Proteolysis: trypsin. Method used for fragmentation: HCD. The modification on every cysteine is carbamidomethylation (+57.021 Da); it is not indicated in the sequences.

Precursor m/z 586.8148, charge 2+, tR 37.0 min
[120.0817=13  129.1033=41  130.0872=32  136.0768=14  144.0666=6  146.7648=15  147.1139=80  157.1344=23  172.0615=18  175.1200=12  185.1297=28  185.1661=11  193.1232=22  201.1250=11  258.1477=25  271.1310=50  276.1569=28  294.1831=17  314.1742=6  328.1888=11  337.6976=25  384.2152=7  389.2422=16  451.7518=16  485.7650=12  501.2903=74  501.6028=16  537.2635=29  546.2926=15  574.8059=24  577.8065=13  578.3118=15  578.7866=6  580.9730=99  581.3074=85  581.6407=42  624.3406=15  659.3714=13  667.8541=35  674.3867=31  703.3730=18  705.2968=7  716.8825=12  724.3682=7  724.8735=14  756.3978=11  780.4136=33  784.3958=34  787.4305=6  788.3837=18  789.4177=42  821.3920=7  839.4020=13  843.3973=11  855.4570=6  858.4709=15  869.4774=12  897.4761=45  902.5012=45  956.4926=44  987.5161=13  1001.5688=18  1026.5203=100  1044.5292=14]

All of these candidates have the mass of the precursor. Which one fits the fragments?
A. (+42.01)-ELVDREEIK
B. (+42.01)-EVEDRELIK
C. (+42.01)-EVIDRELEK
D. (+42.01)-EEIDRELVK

(+42.01)-EVIDRELEK (C). Matched b and y ions: 11 for A, 8 for B, 16 for C and 5 for D.

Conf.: 99%
Peak labels:
| m/z | ion |
|---|---|
| 1026.5203 | b8+ |
| 147.1139 | y1+ |
| 501.2903 | y8++ |
| 271.1310 | b2+ |
| 902.5012 | y7+ |
| 897.4761 | b7+ |
| 789.4177 | y6+ |
| 129.1033 | y1-H2O+ |
| 784.3958 | b6+ |
| 130.0872 | y1-NH3+ |
| 674.3867 | y5+ |
| 276.1569 | y2+ |
| 337.6976 | y5++ |
| 258.1477 | y2-H2O+ |
| 172.0615 | b1+ |
| 1001.5688 | y8+ |
| 389.2422 | y3+ |
| 451.7518 | y7++ |
| 578.3118 | parent-H2O++ isotope |
| 577.8065 | parent-H2O++ |
| 869.4774 | a7+ |
| 328.1888 | int VID |
| 756.3978 | a6+ |
| 384.2152 | b3+ |
| 144.0666 | a1+ |